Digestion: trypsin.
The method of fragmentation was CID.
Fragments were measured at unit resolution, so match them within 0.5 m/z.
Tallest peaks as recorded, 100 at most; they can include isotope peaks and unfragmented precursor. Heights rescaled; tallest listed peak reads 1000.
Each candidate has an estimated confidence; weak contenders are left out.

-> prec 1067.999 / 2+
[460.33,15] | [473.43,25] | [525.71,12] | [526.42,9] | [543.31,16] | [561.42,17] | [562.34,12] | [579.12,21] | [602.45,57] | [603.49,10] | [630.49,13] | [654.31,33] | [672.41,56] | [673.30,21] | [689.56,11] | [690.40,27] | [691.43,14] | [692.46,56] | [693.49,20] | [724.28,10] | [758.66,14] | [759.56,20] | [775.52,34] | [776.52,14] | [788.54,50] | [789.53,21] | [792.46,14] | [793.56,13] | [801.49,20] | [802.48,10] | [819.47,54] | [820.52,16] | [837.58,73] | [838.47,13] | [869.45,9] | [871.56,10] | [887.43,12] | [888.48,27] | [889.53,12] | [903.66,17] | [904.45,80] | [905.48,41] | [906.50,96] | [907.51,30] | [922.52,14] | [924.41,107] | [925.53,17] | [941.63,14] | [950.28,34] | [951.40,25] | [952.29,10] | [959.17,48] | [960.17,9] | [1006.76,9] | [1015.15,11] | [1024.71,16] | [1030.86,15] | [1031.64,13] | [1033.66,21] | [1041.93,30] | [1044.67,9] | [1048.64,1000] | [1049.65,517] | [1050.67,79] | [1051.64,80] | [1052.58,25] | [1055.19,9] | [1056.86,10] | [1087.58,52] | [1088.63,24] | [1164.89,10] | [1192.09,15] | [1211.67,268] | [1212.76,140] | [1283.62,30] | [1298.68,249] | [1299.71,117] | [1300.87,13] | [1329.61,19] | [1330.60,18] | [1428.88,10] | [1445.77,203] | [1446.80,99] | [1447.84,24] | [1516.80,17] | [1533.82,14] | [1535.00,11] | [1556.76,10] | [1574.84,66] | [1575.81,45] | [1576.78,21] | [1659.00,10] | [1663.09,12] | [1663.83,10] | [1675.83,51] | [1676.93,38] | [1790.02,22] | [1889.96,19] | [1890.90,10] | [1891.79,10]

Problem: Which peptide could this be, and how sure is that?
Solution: SMQLTEFSYPYWENIAR - 0.99

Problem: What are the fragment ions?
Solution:
y4 473.43
y5 602.45
y5 isotope 603.49
b6-H2O 672.41
b6 690.40
b6 isotope 691.43
y6 788.54
y6 isotope 789.53
b7-H2O 819.47
b7 837.58
b7 isotope 838.47
b8-H2O 906.50
b8 924.41
b8 isotope 925.53
y15 2+ 959.17
y8 1048.64
y8 isotope 1049.65
b9 1087.58
b9 isotope 1088.63
y9 1211.67
y9 isotope 1212.76
y10 1298.68
y10 isotope 1299.71
y11 1445.77
y11 isotope 1446.80
y12 1574.84
y12 isotope 1575.81
y13 1675.83
y13 isotope 1676.93